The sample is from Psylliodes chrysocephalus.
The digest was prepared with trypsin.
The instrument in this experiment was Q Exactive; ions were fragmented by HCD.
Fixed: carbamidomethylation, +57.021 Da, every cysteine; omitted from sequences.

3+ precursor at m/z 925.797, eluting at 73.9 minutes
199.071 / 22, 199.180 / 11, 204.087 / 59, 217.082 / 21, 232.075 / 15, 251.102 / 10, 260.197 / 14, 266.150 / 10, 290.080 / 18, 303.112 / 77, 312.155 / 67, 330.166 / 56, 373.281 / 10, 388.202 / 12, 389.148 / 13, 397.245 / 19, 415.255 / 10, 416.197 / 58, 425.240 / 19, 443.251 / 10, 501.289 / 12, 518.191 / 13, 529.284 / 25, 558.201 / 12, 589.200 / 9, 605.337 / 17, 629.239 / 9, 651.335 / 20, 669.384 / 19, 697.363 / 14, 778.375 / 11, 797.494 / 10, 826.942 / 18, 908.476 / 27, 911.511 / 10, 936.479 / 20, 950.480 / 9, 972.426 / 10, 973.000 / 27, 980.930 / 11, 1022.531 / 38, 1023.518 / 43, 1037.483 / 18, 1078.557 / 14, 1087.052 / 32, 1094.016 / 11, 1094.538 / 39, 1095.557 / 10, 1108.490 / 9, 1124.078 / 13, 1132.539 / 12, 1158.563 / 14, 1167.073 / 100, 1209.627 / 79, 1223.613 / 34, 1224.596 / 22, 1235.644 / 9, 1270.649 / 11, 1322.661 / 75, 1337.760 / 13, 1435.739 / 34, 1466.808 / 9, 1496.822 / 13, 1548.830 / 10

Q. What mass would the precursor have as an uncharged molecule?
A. 2774.369 Da, where the mass equals 3 times (m/z − 1.00728).

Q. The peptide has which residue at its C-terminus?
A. It is lysine (K).

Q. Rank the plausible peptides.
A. ESLICEVEYWEKPWEHSSLIIK 99%

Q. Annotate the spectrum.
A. 260.197 [y2]; 373.281 [y3]; 797.494 [y7]; 605.337 [y10++]; 1337.760 [y11]; 669.384 [y11++]; 1466.808 [y12]; 826.942 [y13++]; 908.476 [y14++]; 973.000 [y15++]; 1022.531 [y16++]; 1087.052 [y17++]; 1167.073 [y18++]; 1223.613 [y19++]; 217.082 [b2]; 330.166 [b3]; 443.251 [b4]; 1158.563 [y18-NH3++]; 199.071 [b2-H2O]; 312.155 [b3-H2O]; 425.240 [b4-H2O]; 415.255 [a4]; 290.080 [CE internal]; 389.148 [CEV internal]; 518.191 [CEVE internal]

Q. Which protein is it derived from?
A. Cysteine proteinase (PSYICH_LOCUS10992, A0A9P0D6J4), residues 232 to 253.

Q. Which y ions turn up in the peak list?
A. y2, y3, y7, y10, y11, y12, y13, y14, y15, y16, y17, y18 and y19.